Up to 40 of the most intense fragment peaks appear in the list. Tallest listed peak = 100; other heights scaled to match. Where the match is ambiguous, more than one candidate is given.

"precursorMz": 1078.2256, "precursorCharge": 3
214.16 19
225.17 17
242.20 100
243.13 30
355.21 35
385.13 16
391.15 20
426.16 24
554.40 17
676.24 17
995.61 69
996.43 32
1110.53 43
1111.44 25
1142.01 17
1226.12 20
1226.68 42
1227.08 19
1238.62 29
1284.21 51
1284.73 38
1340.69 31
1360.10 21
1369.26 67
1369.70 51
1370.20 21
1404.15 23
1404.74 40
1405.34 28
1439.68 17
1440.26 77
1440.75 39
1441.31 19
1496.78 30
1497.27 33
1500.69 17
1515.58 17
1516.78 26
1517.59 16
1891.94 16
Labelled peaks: y3 +PLR = 385.13, y10 = 1110.53, y11 +K = 1238.62, y13 +YV = 1500.69, y21++ = 1226.12, y25++ = 1404.15, y26++ +A = 1439.68, b2 +IQ = 242.20, b3 +L = 355.21, b4 +A = 426.16, b6 +AG = 554.40, b2-NH3 = 225.17, a2 = 214.16, y17++ or y9 = 995.61, y24-NH3++ or y24-H2O++ = 1360.10, y10 isotope = 1111.44
Possible sequences:
- IQLAAGIDGIQYVQFDYVKN(deam)GQPEQAPLR | 45%
- IQLAAGIDGIQYVQFDYVKNGQ(deam)PEQAPLR | 15%
- IQLAAGIDGIQYVQFDYVKNGQPEQ(deam)APLR | 15%
Too few site-determining ions to place the modification firmly.

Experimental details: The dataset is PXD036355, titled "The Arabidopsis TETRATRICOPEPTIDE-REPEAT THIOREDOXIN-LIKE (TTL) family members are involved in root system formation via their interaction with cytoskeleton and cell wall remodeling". The sample originates from Arabidopsis thaliana. Sample details: material: seedlings (2-week-old); extract: anti-GFP immunoprecipitate. Protease used: trypsin. The mass spectrometer used for acquisition was Orbitrap Fusion. Fragment tolerance: 0.5 m/z.